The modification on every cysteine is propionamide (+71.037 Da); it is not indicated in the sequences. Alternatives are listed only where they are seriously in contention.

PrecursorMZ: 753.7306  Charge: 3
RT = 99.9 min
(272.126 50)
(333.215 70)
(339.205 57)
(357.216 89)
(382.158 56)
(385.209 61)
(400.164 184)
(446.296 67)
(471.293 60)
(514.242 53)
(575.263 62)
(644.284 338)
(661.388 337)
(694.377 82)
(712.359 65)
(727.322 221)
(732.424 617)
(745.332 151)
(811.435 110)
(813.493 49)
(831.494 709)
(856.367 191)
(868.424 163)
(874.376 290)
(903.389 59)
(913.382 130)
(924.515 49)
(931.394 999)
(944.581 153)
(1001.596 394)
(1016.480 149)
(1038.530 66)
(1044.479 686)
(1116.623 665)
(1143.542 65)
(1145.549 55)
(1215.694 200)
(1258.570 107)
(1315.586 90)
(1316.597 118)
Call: HFDPFTEGIVDGIVANTLSVK (very high, 99%)
Mods: none; Chemical formula: C103H159N25O32; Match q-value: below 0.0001; Taxon: Homo sapiens; Observed mass: 2258.170 Da; Residues the ladder does not order: H1-D3, P4-F5, N16-T17, S19-K21
Marked peaks:
(272.126 50) = VDG internal
(333.215 70) = y3
(339.205 57) = unknown
(357.216 89) = unknown
(382.158 56) = b3-H2O
(385.209 61) = GIVD internal
(400.164 184) = b3
(446.296 67) = y4
(471.293 60) = unknown
(514.242 53) = unknown
(575.263 62) = unknown
(644.284 338) = b5
(661.388 337) = y6
(694.377 82) = unknown
(712.359 65) = unknown
(727.322 221) = b6-H2O
(732.424 617) = y7
(745.332 151) = b6
(811.435 110) = unknown
(813.493 49) = y8-H2O
(831.494 709) = y8
(856.367 191) = b7-H2O
(868.424 163) = unknown
(874.376 290) = b7
(903.389 59) = unknown
(913.382 130) = b8-H2O
(924.515 49) = unknown
(931.394 999) = b8
(944.581 153) = y9
(1001.596 394) = y10
(1016.480 149) = a9
(1038.530 66) = unknown
(1044.479 686) = b9
(1116.623 665) = y11
(1143.542 65) = b10
(1145.549 55) = unknown
(1215.694 200) = y12
(1258.570 107) = b11
(1315.586 90) = b12
(1316.597 118) = b12 iso1

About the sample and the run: Taxon: Homo sapiens. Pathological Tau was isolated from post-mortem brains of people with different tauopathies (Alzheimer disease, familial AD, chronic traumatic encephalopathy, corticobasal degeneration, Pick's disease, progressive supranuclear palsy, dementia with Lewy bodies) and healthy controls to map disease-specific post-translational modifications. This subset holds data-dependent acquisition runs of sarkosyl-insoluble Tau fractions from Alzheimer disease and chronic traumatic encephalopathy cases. Recorded for this sample: material: cerebral cortex; clinical group: chronic traumatic encephalopathy; extract: sarkosyl-insoluble fraction. The enzyme used for digestion was trypsin. Recorded on timsTOF Pro.